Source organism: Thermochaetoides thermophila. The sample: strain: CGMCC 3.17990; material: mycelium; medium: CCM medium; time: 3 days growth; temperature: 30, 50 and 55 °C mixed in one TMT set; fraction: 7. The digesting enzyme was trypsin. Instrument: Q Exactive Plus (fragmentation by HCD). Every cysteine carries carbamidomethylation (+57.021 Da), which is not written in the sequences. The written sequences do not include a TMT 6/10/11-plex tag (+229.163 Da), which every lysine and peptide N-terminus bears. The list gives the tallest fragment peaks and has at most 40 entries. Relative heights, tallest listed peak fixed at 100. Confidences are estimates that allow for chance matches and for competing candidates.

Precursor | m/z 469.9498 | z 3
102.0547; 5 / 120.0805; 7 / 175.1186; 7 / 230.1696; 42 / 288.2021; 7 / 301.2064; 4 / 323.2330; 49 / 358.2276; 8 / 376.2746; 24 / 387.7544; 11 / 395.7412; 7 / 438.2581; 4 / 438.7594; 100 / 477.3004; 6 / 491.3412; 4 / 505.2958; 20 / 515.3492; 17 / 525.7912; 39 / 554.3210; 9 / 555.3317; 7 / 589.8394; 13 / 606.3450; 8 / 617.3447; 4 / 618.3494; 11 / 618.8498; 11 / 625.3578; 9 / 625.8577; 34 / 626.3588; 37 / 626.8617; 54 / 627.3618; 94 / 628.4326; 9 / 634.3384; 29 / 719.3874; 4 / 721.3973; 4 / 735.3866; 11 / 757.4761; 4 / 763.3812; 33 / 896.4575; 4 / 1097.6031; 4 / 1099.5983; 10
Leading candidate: AGFEELRK - 99%
Chemical formula: C58[13C]8H108N14[15N]2O17 | Calculated mass: 1406.8287 Da | Precursor mass error: -0.8 ppm | Share of listed intensity explained: 39% | Protein's organism: Chaetomium thermophilum
Explained peaks:
102.0547: E immonium
120.0805: F immonium
230.1696: whole tag
301.2064: b1
323.2330: y3^2+
358.2276: b2
376.2746: y1
387.7544: y4^2+
477.3004: a3
505.2958: b3
515.3492: y2-17
554.3210: y7^2+
606.3450: a4
628.4326: y3-17
634.3384: b4
735.3866: a5
757.4761: y4-17
763.3812: b5